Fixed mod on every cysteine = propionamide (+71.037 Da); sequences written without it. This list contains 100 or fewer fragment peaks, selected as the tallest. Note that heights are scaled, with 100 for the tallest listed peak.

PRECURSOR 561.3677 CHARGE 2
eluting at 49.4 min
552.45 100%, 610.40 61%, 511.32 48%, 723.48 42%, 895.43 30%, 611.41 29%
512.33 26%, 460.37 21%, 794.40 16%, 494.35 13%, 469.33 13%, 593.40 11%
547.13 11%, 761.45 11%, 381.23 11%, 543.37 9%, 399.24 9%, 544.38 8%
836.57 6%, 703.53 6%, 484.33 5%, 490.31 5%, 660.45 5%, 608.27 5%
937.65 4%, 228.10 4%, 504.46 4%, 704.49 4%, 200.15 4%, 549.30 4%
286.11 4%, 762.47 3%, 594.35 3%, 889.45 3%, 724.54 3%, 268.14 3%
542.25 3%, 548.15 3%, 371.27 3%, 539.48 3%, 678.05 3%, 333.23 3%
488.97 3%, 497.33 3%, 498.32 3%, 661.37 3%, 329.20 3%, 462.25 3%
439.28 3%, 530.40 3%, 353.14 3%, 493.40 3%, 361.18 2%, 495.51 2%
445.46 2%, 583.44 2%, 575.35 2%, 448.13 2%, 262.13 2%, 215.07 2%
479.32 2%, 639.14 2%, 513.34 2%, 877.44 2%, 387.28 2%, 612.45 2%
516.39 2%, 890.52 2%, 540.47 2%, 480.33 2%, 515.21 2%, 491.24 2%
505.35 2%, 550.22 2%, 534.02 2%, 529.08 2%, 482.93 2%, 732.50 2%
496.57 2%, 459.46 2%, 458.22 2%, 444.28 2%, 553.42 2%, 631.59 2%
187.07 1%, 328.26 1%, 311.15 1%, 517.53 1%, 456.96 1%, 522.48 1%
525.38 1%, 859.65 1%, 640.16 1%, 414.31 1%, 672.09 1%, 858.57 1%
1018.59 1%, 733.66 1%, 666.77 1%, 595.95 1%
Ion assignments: 511.32: y5, 610.40: y6, 723.48: y7, 836.57: y8, 937.65: y9, 469.33: y9^2+, 286.11: b3, 399.24: b4, 460.37: y9-H2O^2+, 268.14: b3-H2O, 381.23: b4-H2O, 494.35: b5-H2O, 371.27: a4, 484.33: a5, 583.44: a6, 593.40: b6-H2O or y6-NH3, 552.45: precursor-H2O^2+, 495.51: b5-H2O isotope, 724.54: y7 isotope
ID: LATLIVPPGIK
Estimated confidence: 0.99
Lower-ranked matches: none found
Chemical formula: C54H96N12O13 | Theoretical neutral mass: 1120.7220 Da | Intensity explained: 54% | Bonds covered: 5 of 10 | Order taken from the database: L1-A2, P7-K11

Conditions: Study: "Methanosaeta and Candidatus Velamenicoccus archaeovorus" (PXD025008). Conditions of this sample: run type: fraction series; organism: Methanosaeta and Candidatus Velamenicoccus archaeovorus (enrichment culture); material: cells; medium: methanogenic medium with limonene as carbon source; extract: 10 000 S pellet (10kS cells); fraction: gel slice 02. Digestion enzyme: trypsin. The instrument in this experiment was LTQ Orbitrap Velos; ions were fragmented by CID. Low-resolution MS/MS; allow 0.5 m/z on fragment masses.